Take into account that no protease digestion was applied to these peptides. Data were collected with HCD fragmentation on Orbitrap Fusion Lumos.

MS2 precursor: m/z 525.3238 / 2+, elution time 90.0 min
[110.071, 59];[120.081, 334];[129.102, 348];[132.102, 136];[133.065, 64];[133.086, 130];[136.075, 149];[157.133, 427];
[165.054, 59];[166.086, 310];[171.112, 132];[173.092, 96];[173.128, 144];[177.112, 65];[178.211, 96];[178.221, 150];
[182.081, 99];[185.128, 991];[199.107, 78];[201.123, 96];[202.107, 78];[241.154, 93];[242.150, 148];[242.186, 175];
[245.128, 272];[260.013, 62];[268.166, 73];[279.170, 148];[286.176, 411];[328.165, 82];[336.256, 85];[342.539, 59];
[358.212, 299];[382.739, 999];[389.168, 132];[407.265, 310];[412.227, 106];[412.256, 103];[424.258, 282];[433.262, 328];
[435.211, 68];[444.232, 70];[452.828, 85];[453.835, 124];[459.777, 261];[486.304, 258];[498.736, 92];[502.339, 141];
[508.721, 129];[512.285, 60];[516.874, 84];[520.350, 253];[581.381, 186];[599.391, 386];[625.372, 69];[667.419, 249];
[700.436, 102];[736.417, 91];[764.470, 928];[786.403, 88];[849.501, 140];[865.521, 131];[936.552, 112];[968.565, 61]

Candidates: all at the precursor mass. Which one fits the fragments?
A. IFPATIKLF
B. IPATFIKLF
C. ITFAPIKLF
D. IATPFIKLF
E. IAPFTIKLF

D.

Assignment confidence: near certain, 99%
Matched peaks: 120.08 (immonium F), 157.13 (a2), 166.09 (y1), 171.11 (int(TP-28)), 173.09 (int(AT)), 185.13 (b2), 199.11 (int(TP)), 242.19 (int(IK)), 245.13 (int(PF)), 268.17 (b3-18), 279.17 (y2), 286.18 (b3), 358.21 (int(PFI)), 382.74 (y6^2), 407.27 (y3), 424.26 (y7-18^2), 433.26 (y7^2), 459.78 (y8-18^2), 486.30 (int(PFIK)), 502.34 (y4-18), 512.29 (b5-18), 520.35 (y4), 599.39 (int(PFIKL)), 625.37 (b6-18), 667.42 (y5), 764.47 (y6), 865.52 (y7), 936.55 (y8)